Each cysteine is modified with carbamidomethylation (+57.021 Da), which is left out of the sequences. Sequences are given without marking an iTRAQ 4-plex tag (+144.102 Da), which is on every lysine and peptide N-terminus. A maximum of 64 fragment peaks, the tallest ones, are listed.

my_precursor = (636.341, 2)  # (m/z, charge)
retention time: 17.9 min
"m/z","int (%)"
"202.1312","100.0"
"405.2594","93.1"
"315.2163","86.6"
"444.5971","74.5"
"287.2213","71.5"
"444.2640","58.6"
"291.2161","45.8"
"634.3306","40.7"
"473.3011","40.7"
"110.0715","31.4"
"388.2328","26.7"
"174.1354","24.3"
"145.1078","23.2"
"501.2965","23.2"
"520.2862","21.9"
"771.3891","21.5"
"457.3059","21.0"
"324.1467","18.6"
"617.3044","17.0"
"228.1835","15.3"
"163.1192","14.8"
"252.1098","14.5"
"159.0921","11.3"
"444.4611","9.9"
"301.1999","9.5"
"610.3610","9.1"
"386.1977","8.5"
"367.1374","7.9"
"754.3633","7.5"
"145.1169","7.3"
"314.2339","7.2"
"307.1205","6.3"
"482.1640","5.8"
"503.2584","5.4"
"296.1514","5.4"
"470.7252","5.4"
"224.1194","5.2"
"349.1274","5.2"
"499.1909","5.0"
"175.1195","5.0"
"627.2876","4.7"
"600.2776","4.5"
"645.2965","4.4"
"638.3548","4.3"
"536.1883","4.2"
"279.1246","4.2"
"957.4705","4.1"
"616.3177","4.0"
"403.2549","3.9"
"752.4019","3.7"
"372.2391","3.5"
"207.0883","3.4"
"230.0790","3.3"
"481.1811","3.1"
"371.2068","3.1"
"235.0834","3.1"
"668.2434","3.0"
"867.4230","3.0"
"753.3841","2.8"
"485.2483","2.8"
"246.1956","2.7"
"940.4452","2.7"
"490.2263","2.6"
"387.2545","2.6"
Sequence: GIWHNDNK
Confidence in the match: 99%
Could also be: n/a
Modified residues: only the fixed ones; Explained intensity: 70%; Measured neutral mass: 1270.667 Da; Order not shown by the fragments: none
Labelled peaks:
mz,ion
291.2161,y1 +K
405.2594,y2 +N
520.2862,y3 +D
634.3306,y4 +N
771.3891,y5 +H
386.1977,y5^2
957.4705,y6 +W
202.1312,b1 +G
315.2163,b2 +I
501.2965,b3 +W
638.3548,b4 +H
752.4019,b5 +N
867.4230,b6 +D
388.2328,y2-NH3
503.2584,y3-NH3
616.3177,y4-H2O
617.3044,y4-NH3
753.3841,y5-H2O
754.3633,y5-NH3
940.4452,y6-NH3
470.7252,y6-NH3^2
174.1354,a1
287.2213,a2
473.3011,a3
610.3610,a4
230.0790,int ND
252.1098,int HN
296.1514,int WH-CO
324.1467,int WH
367.1374,int HND
481.1811,int HNDN
110.0715,imm H
159.0921,imm W

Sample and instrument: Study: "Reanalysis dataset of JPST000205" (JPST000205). Organism of origin: Homo sapiens. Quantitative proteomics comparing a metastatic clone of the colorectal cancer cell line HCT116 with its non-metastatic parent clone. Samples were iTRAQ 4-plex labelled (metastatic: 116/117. Recorded for this sample: strain: HCT116; material: cells; health: colorectal cancer; itraq mix: metastatic clone (116, 117) vs non-metastatic parent clone (114, 115). Enzymatic digestion was performed using trypsin. Instrument for these spectra: LTQ Orbitrap Velos.